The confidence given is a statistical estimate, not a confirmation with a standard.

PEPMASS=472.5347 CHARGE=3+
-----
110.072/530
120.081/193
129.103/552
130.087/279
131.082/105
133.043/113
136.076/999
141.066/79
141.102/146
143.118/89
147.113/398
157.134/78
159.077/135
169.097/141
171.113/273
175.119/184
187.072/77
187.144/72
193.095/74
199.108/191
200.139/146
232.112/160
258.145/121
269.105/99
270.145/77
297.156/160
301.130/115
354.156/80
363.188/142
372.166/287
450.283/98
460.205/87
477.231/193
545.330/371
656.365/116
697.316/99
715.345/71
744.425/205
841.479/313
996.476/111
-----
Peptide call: AYHMESGYNSEK (high, 90%)
Calculated monoisotopic mass: 1414.5823 Da | Bonds covered: 5 of 11 | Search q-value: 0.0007 | Measured neutral mass: 1414.582 Da | Order taken from the database: A1-H3, M4-S6, G7-Y8, S10-E11
Peak labels: 110.072 immonium H, 129.103 y1-H2O, 130.087 y1-NH3, 136.076 immonium Y, 147.113 y1, 258.145 y2-H2O, 269.105 internal-HM, 301.130 internal-YH, 354.156 b3-H2O, 363.188 y3, 372.166 b3, 460.205 y4-NH3, 477.231 y4, 697.316 y6

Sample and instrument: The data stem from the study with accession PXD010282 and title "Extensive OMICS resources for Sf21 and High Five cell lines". The study covers Spodoptera frugiperda and Trichoplusia ni. Sample details: strain: Sf21; material: cells; extract: tryptic peptides, high pH reversed-phase prefractionated; method: MaxQuant Andromeda peak list, HCD FTMS. Protein digestion was performed with trypsin. Multiply charged fragments may be listed at their singly charged m/z, since the data were charge-deconvoluted.